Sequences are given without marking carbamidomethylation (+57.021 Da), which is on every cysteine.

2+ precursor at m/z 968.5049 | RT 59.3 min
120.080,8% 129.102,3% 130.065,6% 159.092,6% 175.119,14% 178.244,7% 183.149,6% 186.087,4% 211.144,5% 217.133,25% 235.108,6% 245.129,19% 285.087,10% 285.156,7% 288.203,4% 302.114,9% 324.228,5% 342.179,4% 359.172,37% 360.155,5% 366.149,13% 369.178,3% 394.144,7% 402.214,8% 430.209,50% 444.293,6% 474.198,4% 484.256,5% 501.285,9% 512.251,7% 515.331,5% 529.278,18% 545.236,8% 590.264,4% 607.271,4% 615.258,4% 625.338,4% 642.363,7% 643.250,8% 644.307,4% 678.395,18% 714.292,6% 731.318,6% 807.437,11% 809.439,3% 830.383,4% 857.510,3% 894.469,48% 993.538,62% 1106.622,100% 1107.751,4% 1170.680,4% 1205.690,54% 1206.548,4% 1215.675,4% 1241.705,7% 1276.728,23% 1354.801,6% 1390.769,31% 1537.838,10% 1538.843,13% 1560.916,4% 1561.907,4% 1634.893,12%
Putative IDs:
1. WDPFNAVIVSEYAGVLR	secure, 99%
Formula: C91H134N22O25
Monoisotopic mass: 1934.9890 Da
Mass error: +3.2 ppm
Explained intensity: 80%
Cleavages seen: 14 of 16
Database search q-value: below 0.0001
From protein: DNA-directed RNA polymerase subunit beta' (rpoC, A0A2G9IHY2)
Residues: 1036-1052
Neutral mass: 1934.995 Da
Fragment annotation:
F immonium	120.080
W immonium	159.092
y1	175.119
int NA	186.087
int PF-CO	217.133
int YA	235.108
int PF	245.129
int NAV	285.156
y2	288.203
b2	302.114
int PFN	359.172
int DPF	360.155
int PFNA	430.209
y4	444.293
int DPFN	474.198
y5	515.331
int PFNAV	529.278
int PFNAVI	642.363
b5-NH3	643.250
y6	678.395
b6-NH3	714.292
b6	731.318
y7	807.437
y15-NH3++	809.439
b7	830.383
y8	894.469
y9	993.538
y10	1106.622
y11	1205.690
y12	1276.728
y13	1390.769
y14	1537.838
y14 isotope	1538.843
y15	1634.893

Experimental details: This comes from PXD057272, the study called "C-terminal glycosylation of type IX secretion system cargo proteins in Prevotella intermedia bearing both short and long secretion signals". The sample analysed here came from Prevotella intermedia ATCC 25611 = DSM 20706. Protein digestion was performed with trypsin. What were the spectra measured on? Orbitrap Fusion Lumos.